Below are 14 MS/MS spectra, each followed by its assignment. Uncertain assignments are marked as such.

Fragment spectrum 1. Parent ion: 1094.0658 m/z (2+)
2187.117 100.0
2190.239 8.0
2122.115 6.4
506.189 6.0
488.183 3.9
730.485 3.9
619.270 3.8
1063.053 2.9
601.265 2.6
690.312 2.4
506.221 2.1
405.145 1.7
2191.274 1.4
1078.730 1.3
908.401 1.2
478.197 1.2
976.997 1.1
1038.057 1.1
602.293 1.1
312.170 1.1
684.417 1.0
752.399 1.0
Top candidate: [Acetyl]-ASM[Oxidation]GTLAFDEYGRPFLIIK
Reliability: 90%
Modified residues: acetylation on the N-terminus and oxidation on M3
Observed mass: 2186.117 Da
Identified fragments: [(730.485, "y6"), (405.145, "b4"), (506.189, "b5"), (619.270, "b6"), (690.312, "b7"), (488.183, "b5-H2O"), (601.265, "b6-H2O"), (478.197, "a5"), (2187.117, "p")]

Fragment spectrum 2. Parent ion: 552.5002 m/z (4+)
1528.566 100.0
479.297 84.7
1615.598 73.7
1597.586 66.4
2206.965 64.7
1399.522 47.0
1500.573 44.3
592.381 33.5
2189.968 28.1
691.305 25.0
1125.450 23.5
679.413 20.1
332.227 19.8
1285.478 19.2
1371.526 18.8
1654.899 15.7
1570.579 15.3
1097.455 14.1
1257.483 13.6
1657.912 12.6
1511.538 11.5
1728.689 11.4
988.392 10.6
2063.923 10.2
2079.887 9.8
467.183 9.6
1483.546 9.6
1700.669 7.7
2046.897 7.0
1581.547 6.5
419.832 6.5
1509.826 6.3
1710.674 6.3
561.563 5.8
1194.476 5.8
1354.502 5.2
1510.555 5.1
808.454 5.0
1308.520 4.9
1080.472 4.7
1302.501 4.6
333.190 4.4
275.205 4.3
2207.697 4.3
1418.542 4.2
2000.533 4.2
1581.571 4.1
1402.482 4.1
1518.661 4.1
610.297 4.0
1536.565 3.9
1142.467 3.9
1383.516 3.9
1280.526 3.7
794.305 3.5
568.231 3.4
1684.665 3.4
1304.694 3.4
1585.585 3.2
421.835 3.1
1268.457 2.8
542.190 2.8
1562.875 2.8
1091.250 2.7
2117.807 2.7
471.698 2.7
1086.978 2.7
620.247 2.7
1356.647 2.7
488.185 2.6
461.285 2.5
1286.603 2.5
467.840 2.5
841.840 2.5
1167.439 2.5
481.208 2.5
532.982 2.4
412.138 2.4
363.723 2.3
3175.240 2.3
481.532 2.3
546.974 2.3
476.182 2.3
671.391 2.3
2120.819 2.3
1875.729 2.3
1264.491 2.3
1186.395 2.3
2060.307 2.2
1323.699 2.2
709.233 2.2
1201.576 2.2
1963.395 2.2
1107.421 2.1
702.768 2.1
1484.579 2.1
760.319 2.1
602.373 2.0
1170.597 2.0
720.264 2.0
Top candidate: [Acetyl]-TERFDC[Carbamidomethyl]HHC[Carbamidomethyl]NESLFGKK
Reliability: 99%
Modified residues: acetylation on the N-terminus, carbamidomethylation on C6 and carbamidomethylation on C9
Observed mass: 2205.972 Da
Identified fragments: [(275.205, "y2"), (332.227, "y3"), (479.297, "y4"), (592.381, "y5"), (679.413, "y6"), (808.454, "y7"), (610.297, "y10 2+"), (1356.647, "y11"), (2063.923, "y16"), (691.305, "b5"), (988.392, "b7"), (1125.450, "b8"), (1285.478, "b9"), (1399.522, "b10"), (467.183, "b10 3+"), (1528.566, "b11"), (1615.598, "b12"), (1728.689, "b13"), (461.285, "y4-H2O"), (1201.576, "y10-H2O"), (2046.897, "y16-NH3"), (1268.457, "b9-NH3"), (1510.555, "b11-H2O"), (1511.538, "b11-NH3"), (1597.586, "b12-H2O"), (1710.674, "b13-H2O"), (1097.455, "a8"), (1257.483, "a9"), (1371.526, "a10"), (1500.573, "a11"), (2206.965, "p"), (333.190, "internal FGK"), (412.138, "internal HC[Carbamidomethyl]N")]

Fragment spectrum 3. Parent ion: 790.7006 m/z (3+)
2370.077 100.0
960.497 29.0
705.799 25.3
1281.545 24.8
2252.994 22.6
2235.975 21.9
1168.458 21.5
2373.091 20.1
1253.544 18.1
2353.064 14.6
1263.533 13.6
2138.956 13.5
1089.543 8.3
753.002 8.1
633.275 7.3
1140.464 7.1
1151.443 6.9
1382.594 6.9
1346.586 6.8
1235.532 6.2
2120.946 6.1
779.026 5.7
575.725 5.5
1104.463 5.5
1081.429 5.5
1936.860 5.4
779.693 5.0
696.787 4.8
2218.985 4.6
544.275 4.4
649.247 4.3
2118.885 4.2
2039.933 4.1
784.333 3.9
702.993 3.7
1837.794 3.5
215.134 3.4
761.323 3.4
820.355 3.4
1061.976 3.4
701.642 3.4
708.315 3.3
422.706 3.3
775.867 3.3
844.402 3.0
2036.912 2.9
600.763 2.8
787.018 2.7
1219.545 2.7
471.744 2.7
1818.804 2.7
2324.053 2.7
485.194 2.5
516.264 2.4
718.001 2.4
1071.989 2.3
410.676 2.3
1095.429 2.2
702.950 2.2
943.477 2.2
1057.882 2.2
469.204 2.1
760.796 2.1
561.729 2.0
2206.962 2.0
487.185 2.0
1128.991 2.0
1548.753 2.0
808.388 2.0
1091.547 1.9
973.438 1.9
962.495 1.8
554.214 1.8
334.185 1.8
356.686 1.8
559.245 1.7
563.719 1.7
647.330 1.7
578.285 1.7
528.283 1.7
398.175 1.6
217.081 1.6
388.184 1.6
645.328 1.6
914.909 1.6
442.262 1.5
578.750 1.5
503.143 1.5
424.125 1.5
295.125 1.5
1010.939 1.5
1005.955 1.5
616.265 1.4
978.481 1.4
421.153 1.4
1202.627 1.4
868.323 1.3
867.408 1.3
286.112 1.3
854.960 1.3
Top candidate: SGKDGVM[Oxidation]EM[Oxidation]NSIEPAKETTTNV
Reliability: 90%
Modified residues: oxidation on M7 and oxidation on M9
Observed mass: 2369.080 Da
Identified fragments: [(960.497, "y9"), (1089.543, "y10"), (1202.627, "y11"), (645.328, "y12 2+"), (775.867, "y14 2+"), (388.184, "b4"), (544.275, "b6"), (820.355, "b8"), (410.676, "b8 2+"), (1081.429, "b10"), (1168.458, "b11"), (1281.545, "b12"), (705.799, "b13 2+"), (1936.860, "b18"), (2138.956, "b20"), (2252.994, "b21"), (943.477, "y9-NH3"), (471.744, "y9-H2O 2+"), (1104.463, "b11-CH4SO"), (1151.443, "b11-NH3"), (575.725, "b11-H2O 2+"), (1263.533, "b12-H2O"), (1346.586, "b13-CH4SO"), (696.787, "b13-H2O 2+"), (1818.804, "b17-NH3"), (1010.939, "b19-NH3 2+"), (2120.946, "b20-H2O"), (2235.975, "b21-NH3"), (1140.464, "a11"), (1253.544, "a12"), (2370.077, "p")]

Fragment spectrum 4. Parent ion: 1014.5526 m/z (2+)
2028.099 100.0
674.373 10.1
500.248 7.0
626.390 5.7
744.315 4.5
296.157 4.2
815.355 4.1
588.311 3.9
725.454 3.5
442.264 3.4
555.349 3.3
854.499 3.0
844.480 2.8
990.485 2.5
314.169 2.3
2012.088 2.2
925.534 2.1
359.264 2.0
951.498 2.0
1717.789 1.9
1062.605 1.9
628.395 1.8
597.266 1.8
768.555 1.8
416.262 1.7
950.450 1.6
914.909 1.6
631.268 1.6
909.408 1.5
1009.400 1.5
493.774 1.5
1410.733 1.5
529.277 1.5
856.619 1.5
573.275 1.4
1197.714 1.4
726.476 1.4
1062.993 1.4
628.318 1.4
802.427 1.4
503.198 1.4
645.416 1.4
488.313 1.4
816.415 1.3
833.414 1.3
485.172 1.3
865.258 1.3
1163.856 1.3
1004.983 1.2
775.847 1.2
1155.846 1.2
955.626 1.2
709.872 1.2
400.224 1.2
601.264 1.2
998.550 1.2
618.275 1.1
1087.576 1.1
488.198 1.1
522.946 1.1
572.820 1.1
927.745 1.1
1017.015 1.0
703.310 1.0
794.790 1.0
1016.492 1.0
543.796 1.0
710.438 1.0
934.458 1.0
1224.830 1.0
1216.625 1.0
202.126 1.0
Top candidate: AIEKLAVEALSSLDGDLAGR
Reliability: 99%
Modified residues: none
Observed mass: 2027.091 Da
Identified fragments: [(416.262, "y4"), (588.311, "y6"), (816.415, "y8"), (990.485, "y10"), (314.169, "b3"), (442.264, "b4"), (555.349, "b5"), (626.390, "b6"), (725.454, "b7"), (854.499, "b8"), (925.534, "b9"), (296.157, "b3-H2O"), (2028.099, "p")]

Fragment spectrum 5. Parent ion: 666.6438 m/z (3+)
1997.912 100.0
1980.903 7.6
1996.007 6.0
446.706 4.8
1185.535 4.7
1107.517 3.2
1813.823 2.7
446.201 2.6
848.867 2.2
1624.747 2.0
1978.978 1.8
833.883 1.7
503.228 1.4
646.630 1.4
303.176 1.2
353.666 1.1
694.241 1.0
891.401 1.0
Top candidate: [Acetyl]-MISSC[Carbamidomethyl]TTRKMAEQEQR
Reliability: 60%
Runners-up: other - 40%
Observed mass: 1996.910 Da
Identified fragments: [(303.176, "y2"), (891.401, "y7"), (446.201, "y7 2+"), (1624.747, "y13"), (1107.517, "b9"), (1997.912, "p")]

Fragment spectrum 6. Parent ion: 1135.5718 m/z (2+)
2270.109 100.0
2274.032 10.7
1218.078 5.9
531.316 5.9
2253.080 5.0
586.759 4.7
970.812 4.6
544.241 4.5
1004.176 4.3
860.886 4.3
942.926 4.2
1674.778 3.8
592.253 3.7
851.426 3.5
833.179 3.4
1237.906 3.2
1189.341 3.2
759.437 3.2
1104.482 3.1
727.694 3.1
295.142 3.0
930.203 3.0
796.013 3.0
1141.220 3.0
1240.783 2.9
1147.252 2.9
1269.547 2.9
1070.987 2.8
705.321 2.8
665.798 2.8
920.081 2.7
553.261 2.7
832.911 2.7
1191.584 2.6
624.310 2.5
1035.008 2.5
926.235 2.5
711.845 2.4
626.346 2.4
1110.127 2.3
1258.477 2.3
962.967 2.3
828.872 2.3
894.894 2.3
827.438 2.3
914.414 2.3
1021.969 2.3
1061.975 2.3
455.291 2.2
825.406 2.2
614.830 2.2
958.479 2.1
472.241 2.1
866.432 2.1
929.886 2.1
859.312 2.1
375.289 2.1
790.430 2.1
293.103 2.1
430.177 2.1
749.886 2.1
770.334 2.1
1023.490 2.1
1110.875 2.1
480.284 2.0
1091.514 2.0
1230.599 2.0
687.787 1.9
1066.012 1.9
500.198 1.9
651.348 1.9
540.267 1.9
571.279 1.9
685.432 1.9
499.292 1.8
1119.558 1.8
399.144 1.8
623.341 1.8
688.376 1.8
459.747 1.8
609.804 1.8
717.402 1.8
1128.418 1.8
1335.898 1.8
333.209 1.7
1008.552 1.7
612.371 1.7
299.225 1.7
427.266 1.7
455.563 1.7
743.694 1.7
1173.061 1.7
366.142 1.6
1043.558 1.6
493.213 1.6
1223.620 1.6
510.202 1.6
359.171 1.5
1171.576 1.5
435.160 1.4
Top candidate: ASEGAQVALAASVPDWWPTVSK
Reliability: 60%
Runners-up: other - 40%
Observed mass: 2269.129 Da
Identified fragments: [(333.209, "y3"), (531.316, "y5"), (717.402, "y6"), (651.348, "y11 2+"), (544.241, "b6"), (827.438, "b9")]

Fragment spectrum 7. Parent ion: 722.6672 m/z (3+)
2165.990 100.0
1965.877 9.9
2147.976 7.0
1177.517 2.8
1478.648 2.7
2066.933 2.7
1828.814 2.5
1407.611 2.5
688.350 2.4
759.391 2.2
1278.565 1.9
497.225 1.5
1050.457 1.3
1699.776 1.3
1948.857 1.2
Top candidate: VTHETSAHEGQTEAPSIDEK
Reliability: 90%
Modified residues: none
Observed mass: 2164.980 Da
Identified fragments: [(688.350, "y6"), (759.391, "y7"), (1699.776, "y16"), (1828.814, "y17"), (1965.877, "y18"), (2066.933, "y19"), (1177.517, "b11"), (1278.565, "b12"), (1407.611, "b13"), (1478.648, "b14"), (1948.857, "y18-NH3"), (2165.990, "p")]

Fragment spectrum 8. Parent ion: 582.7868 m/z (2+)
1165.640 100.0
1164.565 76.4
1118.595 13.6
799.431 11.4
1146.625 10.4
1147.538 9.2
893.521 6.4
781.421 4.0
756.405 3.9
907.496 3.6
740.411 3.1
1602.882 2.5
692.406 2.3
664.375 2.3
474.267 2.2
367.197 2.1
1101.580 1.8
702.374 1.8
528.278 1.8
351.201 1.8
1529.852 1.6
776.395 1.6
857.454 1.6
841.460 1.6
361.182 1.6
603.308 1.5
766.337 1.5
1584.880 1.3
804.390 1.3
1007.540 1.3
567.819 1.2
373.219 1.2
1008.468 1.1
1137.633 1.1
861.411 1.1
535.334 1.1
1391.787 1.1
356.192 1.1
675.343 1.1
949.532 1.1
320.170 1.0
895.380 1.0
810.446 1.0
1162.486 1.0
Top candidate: RLEEFEGER
Reliability: 90%
Modified residues: none
Observed mass: 1163.559 Da
Identified fragments: [(361.182, "y3"), (766.337, "y6"), (895.380, "y7"), (1008.468, "y8"), (528.278, "b4"), (675.343, "b5"), (804.390, "b6"), (861.411, "b7"), (776.395, "a6"), (1164.565, "p")]

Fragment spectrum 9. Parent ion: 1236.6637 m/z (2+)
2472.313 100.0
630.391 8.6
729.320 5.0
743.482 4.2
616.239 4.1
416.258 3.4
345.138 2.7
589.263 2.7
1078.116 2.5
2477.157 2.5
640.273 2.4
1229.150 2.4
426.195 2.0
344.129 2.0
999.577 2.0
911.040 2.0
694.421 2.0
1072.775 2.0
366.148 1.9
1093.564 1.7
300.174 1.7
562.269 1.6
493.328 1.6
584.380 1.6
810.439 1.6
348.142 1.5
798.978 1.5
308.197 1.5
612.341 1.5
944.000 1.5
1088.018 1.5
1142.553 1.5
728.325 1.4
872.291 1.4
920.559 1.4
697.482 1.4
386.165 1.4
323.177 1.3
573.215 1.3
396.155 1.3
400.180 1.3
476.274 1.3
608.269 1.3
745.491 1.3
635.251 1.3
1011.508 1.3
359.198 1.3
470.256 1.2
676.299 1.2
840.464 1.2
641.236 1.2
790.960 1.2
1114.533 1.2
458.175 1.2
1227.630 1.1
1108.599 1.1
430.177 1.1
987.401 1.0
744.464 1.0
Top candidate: MADSAASLEQQLEQVKLTLLQR
Reliability: 60%
Runners-up: other - 40%
Observed mass: 2471.313 Da
Identified fragments: [(416.258, "y3"), (630.391, "y5"), (743.482, "y6"), (798.978, "y13 2+"), (1078.116, "y19 2+"), (911.040, "y15-H2O 2+"), (458.175, "b5-H2O"), (616.239, "b7-H2O"), (729.320, "b8-H2O"), (987.401, "b10-NH3"), (2472.313, "p")]

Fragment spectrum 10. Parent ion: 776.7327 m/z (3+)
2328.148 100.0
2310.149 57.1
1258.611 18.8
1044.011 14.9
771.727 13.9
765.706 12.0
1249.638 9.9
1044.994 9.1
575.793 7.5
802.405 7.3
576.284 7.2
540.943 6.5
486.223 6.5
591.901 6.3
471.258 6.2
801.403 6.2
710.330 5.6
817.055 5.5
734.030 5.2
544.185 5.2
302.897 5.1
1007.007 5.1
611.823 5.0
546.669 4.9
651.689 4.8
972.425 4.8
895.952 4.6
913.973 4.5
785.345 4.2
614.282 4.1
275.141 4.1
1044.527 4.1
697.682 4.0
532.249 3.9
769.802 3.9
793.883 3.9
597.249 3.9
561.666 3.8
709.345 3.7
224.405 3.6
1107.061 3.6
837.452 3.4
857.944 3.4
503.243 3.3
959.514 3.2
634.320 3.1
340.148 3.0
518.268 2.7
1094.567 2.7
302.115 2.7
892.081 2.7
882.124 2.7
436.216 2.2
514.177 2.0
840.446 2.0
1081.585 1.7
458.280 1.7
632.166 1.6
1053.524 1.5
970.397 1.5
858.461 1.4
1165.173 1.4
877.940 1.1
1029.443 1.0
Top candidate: QLDEQLSKQPVGNQEMENLK
Reliability: 90%
Modified residues: none
Observed mass: 2327.176 Da
Identified fragments: [(634.320, "y5"), (503.243, "y8 2+"), (1258.611, "y11"), (801.403, "y14 2+"), (857.944, "y15 2+"), (1044.011, "y18 2+"), (486.223, "b4"), (614.282, "b5"), (340.148, "b3-NH3"), (597.249, "b5-NH3"), (709.345, "b6-H2O"), (710.330, "b6-NH3"), (1053.524, "b9-NH3"), (575.793, "b10-NH3 2+"), (1249.638, "b11-NH3"), (2328.148, "p")]

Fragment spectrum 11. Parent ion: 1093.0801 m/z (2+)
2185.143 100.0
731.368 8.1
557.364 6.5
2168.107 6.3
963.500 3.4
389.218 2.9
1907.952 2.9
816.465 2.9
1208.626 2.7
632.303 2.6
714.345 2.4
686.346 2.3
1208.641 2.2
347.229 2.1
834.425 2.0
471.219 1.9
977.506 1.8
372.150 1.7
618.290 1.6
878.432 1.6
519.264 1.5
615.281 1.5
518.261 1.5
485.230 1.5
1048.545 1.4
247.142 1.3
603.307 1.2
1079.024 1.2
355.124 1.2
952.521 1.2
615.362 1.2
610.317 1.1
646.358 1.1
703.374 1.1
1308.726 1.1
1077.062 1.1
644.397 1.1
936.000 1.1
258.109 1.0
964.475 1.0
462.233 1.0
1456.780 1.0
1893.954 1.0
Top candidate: FIQENVFVAANHNGSPLSIK
Reliability: 99%
Modified residues: none
Observed mass: 2184.146 Da
Identified fragments: [(347.229, "y3"), (557.364, "y5"), (644.397, "y6"), (952.521, "y9"), (1208.641, "y12"), (389.218, "b3"), (518.261, "b4"), (632.303, "b5"), (731.368, "b6"), (878.432, "b7"), (977.506, "b8"), (1048.545, "b9"), (615.281, "b5-NH3"), (714.345, "b6-NH3"), (1907.952, "b18-H2O"), (703.374, "a6"), (2185.143, "p"), (372.150, "internal QEN"), (471.219, "internal QENV")]

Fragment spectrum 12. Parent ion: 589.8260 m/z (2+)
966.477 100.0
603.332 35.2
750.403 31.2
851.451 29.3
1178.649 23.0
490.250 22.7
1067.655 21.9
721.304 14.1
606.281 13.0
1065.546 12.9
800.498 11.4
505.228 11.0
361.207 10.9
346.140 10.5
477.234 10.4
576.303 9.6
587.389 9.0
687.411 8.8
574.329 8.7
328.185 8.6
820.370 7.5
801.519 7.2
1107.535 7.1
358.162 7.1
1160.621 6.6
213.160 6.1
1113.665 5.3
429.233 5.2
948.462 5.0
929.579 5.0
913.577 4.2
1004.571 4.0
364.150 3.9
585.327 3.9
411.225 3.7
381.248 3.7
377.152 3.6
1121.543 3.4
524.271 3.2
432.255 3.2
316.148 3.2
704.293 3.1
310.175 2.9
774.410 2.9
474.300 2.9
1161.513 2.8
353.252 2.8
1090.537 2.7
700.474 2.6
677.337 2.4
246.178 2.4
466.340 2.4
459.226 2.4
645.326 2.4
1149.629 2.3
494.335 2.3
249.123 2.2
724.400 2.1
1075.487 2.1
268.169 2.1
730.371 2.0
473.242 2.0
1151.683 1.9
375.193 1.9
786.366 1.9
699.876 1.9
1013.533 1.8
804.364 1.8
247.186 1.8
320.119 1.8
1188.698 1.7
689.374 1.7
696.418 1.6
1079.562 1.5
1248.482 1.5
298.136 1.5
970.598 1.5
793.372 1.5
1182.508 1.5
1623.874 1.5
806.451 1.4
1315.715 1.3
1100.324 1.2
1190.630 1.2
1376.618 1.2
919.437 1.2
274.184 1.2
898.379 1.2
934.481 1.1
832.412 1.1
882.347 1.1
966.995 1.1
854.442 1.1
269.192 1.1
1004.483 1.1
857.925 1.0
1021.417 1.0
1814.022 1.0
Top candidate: LVDTFLEDVK
Reliability: 99%
Modified residues: none
Observed mass: 1177.637 Da
Identified fragments: [(246.178, "y2"), (361.207, "y3"), (490.250, "y4"), (603.332, "y5"), (750.403, "y6"), (851.451, "y7"), (966.477, "y8"), (1065.546, "y9"), (213.160, "b2"), (328.185, "b3"), (429.233, "b4"), (576.303, "b5"), (585.327, "y5-H2O"), (948.462, "y8-H2O"), (524.271, "y9-H2O 2+"), (310.175, "b3-H2O"), (411.225, "b4-H2O"), (249.123, "internal TF"), (316.148, "internal VDT"), (346.140, "internal DTF-H2O"), (358.162, "internal LED"), (364.150, "internal DTF"), (477.234, "internal DTFL"), (505.228, "internal FLED")]

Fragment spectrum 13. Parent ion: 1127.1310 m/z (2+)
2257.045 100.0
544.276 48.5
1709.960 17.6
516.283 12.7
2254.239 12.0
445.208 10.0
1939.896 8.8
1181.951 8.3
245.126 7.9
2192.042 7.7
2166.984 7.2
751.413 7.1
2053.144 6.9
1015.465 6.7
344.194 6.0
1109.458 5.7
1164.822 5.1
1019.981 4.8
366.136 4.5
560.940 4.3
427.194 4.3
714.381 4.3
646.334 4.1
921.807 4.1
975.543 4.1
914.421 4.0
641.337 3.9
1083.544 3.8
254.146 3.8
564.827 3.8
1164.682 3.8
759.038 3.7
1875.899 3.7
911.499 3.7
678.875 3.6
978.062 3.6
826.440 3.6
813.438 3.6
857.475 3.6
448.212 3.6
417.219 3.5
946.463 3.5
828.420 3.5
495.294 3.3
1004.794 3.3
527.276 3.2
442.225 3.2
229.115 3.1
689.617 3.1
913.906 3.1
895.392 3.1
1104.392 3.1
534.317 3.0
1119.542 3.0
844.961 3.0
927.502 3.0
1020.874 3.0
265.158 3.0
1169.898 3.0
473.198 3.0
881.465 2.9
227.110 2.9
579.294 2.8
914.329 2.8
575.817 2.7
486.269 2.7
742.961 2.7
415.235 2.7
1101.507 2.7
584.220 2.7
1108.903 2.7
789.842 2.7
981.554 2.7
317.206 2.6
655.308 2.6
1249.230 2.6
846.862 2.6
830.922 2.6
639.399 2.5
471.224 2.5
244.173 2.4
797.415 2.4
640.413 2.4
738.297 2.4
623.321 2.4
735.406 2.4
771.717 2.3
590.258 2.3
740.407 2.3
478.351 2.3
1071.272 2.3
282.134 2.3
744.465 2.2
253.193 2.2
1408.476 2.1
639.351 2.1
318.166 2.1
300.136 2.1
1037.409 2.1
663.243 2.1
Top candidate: EAPFVPVGIAGFAAIVAYGLYK
Reliability: 90%
Modified residues: none
Observed mass: 2252.247 Da
Identified fragments: [(714.381, "y6"), (813.438, "y7"), (1709.960, "y17"), (2053.144, "y20"), (445.208, "b4"), (544.276, "b5"), (641.337, "b6"), (740.407, "b7"), (797.415, "b8"), (981.554, "b10"), (427.194, "b4-H2O"), (623.321, "b6-H2O"), (516.283, "a5"), (344.194, "internal PFV"), (415.235, "internal APFV"), (495.294, "internal PVGIAG")]

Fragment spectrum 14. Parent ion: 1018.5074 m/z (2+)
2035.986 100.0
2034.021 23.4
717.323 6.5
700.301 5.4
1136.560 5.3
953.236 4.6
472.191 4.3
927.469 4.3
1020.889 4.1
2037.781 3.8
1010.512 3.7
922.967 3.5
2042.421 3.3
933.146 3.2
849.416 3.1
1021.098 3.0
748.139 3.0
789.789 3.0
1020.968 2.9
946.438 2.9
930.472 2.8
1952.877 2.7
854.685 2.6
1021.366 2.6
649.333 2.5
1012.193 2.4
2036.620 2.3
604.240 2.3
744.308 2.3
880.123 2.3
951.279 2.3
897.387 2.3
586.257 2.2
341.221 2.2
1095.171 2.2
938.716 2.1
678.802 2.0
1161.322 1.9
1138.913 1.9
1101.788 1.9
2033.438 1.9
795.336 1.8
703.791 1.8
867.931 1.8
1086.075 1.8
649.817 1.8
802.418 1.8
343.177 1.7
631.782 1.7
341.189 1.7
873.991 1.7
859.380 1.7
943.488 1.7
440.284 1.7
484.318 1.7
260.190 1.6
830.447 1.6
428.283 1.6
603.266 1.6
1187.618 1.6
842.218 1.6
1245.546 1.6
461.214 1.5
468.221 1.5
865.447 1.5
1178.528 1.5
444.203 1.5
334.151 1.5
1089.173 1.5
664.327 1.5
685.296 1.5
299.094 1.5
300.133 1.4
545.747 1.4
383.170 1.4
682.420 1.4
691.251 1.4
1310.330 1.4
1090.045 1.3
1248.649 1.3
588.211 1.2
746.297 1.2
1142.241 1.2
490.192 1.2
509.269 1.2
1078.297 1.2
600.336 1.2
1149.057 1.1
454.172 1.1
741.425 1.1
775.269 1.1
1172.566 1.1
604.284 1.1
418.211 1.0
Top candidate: C[Carbamidomethyl]LSENISAAIQANGEMVTK
Reliability: 90%
Modified residues: carbamidomethylation on C1
Observed mass: 2035.000 Da
Identified fragments: [(664.327, "y6"), (849.416, "y8"), (490.192, "b4"), (604.240, "b5"), (717.323, "b6"), (946.438, "b9"), (472.191, "b4-H2O"), (700.301, "b6-NH3"), (2035.986, "p")]

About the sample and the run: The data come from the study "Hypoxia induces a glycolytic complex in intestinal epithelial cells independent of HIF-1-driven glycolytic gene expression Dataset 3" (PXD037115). Sample species: Homo sapiens. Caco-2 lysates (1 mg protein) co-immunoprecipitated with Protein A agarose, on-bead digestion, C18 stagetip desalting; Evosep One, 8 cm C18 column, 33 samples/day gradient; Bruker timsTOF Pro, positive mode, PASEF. The digest was prepared with trypsin. Where isotope peaks gave a fragment's charge, it was converted to its singly charged m/z.